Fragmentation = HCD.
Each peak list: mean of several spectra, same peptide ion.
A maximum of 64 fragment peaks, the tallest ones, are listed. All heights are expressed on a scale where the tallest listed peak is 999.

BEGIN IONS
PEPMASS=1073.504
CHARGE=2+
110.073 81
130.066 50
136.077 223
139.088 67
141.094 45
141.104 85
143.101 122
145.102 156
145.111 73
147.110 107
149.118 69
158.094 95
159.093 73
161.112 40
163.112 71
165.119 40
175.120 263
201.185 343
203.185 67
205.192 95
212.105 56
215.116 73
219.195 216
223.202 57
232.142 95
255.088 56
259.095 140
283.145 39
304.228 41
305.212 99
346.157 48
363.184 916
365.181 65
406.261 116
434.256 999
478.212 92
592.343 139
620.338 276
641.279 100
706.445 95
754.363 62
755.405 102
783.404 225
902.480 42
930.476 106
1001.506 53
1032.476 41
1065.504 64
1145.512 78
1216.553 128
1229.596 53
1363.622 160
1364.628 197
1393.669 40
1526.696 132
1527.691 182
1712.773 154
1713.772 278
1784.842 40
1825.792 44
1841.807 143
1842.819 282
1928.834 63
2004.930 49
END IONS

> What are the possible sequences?
1. [iTRAQ8plex]-EWYFANNYIYDMGR 99%

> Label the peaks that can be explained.
175.120 y1+, 232.142 y2+, 363.184 y3+, 478.212 y4+, 641.279 y5+, 754.363 y6+, 1145.512 y9+, 1216.553 y10+, 1363.622 y11+, 1526.696 y12+, 1712.773 y13+, 434.256 b1+, 620.338 b2+, 783.404 b3+, 930.476 b4+, 1001.506 b5+, 1229.596 b7+, 158.094 y1-NH3+, 215.116 y2-NH3+, 346.157 y3-NH3+, 406.261 a1+, 592.343 a2+, 755.405 a3+, 902.480 a4+, 136.077 imm Y, 159.093 imm W, 305.212 whole tag, 1364.628 y11+ isotope, 1527.691 y12+ isotope, 1713.772 y13+ isotope

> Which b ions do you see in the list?
b1, b2, b3, b4, b5 and b7.

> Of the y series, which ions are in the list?
y1, y2, y3, y4, y5, y6, y9, y10, y11, y12 and y13.

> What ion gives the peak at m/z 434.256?
Identity of m/z 434.256: b1+ - the first residue (E), charge 1+.